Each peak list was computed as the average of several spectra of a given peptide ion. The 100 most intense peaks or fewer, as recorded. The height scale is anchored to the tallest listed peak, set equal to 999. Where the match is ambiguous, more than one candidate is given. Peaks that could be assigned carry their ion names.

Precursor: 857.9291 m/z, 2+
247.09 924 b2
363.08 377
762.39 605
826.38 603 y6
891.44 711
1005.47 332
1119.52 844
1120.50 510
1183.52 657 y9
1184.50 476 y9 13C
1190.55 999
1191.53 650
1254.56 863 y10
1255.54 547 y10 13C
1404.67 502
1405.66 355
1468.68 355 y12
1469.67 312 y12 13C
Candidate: FVDVADLEFLM[+15.9949]FPR, 0.90
Monoisotopic mass: 1713.8436 Da | Backbone bonds with an ion: 4 of 13

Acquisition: The sample was sourced from Zea mays. The technique used to fragment the peptides was HCD. Expect fragment mass errors of up to 0.5 m/z.